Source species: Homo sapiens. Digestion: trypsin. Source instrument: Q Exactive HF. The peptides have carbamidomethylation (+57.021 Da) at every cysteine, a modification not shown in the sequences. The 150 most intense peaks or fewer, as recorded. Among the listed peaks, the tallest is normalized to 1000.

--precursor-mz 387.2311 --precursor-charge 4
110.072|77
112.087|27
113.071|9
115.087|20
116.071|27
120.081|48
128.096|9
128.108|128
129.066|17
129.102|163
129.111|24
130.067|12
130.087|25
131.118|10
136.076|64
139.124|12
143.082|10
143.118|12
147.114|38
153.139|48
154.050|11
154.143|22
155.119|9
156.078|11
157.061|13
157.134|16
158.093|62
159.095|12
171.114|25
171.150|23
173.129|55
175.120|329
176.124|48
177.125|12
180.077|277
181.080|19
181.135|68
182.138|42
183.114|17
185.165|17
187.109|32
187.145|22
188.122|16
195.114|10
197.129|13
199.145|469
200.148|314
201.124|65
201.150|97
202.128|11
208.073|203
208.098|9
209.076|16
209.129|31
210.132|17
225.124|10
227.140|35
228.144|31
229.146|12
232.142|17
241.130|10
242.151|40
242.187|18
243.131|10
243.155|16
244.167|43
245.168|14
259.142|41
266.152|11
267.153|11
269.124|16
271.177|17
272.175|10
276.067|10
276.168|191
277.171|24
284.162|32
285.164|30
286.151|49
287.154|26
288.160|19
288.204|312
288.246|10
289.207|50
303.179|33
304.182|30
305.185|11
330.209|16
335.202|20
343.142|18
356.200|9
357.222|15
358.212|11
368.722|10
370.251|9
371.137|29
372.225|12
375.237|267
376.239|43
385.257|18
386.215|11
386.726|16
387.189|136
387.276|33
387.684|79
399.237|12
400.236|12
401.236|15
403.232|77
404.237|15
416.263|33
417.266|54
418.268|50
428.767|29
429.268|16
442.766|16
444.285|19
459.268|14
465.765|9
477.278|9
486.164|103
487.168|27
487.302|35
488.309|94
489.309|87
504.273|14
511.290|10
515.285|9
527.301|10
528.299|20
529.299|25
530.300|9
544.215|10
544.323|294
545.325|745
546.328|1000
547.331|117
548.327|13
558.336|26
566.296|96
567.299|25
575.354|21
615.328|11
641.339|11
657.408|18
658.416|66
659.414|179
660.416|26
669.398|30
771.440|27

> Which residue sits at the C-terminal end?
Residue: arginine (R).

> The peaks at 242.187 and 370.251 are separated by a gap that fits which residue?
They sit 128.064 apart, and that matches glutamine (Q) (residue mass 128.059).

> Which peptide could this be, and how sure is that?
  IKQKADSLSSLVTR (high, 99%)

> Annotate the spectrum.
112.087 R-NH3 immonium, 158.093 y1-NH3, 159.095 y1-NH3 isotope, 175.120 y1, 176.124 y1 isotope, 177.125 y1 2nd isotope, 188.122 y3 2+, 242.187 b2, 259.142 y2-NH3, 276.168 y2, 277.171 y2 isotope, 357.222 y3-H2O, 358.212 y3-NH3, 370.251 b3, 375.237 y3, 376.239 y3 isotope, 442.766 b8 2+, 477.278 b9-H2O 2+, 575.354 y5, 771.440 b7

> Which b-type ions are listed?
b2, b3, b7 and b8.

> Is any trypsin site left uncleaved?
Missed after K2 and K4; count 2.

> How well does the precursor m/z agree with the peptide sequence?
Expected m/z 387.2294; deviation +4.3 ppm.

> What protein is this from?
Laminin subunit gamma-2 (LAMC2, Q13753), residues 874 to 887.